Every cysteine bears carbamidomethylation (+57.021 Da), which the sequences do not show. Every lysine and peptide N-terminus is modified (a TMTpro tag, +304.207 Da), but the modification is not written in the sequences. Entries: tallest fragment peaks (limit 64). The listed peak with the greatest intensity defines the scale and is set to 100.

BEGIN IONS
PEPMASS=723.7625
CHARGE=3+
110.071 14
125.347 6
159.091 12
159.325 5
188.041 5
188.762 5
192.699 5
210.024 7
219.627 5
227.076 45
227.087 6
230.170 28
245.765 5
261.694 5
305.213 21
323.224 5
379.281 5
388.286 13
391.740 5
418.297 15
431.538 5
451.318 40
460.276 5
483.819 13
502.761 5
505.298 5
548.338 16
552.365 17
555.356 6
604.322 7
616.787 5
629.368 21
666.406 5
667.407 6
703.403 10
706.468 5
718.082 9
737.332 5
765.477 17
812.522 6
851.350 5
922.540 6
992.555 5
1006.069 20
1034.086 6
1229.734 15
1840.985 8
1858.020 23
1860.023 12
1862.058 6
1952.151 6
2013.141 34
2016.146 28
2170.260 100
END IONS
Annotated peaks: 305.21 = tag ion; 418.30 = b(1); 451.32 = y(1); 552.37 = y(2); 629.37 = b(5)++; 666.41 = y(3); 718.08 = p-NH3+++; 765.48 = y(4)
Top hit: LKDEYFVNTK
Confidence: very strong, 99%
PTMs: only the fixed ones; Monoisotopic mass: 2168.2663 Da; Bonds covered: 6 of 9; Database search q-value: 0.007; Order not fixed by the main ion series: K2-Y5

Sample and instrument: Digestion protease: trypsin. Spectrometer: Orbitrap Exploris 480. The peak lists were processed by MaxQuant, which moves fragments of known charge to their 1+ m/z.